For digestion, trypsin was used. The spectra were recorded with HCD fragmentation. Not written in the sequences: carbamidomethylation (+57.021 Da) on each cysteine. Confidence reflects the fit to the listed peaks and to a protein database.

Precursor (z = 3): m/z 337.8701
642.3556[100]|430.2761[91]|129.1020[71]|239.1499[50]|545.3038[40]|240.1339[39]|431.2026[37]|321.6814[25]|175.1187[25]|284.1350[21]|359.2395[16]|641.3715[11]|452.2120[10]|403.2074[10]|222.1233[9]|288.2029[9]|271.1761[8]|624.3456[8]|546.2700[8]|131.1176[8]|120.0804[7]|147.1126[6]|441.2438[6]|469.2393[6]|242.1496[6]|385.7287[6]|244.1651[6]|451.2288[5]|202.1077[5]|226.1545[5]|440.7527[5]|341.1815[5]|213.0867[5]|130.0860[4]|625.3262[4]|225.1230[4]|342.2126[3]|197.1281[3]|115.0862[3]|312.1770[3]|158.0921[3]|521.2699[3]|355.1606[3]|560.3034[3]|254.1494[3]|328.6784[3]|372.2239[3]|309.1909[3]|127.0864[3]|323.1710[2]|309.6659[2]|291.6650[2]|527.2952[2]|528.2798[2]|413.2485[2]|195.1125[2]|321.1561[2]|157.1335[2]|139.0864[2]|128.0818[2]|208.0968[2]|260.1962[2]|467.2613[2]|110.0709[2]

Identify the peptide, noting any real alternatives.
LQKPN(deam)AAIR
Certainty: 99%

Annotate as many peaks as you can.
y1-NH3 = 158.0921 | y1 = 175.1187 | internal-PN(deam) = 213.0867 | b2-NH3 = 225.1230 | internal-KP = 226.1545 | b2 = 242.1496 | y2-NH3 = 271.1761 | y2 = 288.2029 | b5^2 = 291.6650 | y6^2 = 321.6814 | internal-KPN(deam) = 341.1815 | y3-NH3 = 342.2126 | internal-PN(deam)AA = 355.1606 | y3 = 359.2395 | y7^2 = 385.7287 | y4-NH3 = 413.2485 | y4 = 430.2761 | y8-NH3^2 = 441.2438 | internal-QKPN(deam) = 469.2393 | y5-NH3 = 528.2798 | y5 = 545.3038 | y6-NH3 = 625.3262 | y6 = 642.3556

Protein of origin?
Putative protein FAM10A4 (ST13P4, Q8IZP2), residues 157 to 165 (not unique: other genes encoding it, 1).

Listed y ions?
y1, y2, y3, y4, y5, y6 and y7.

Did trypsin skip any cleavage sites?
The peptide contains none.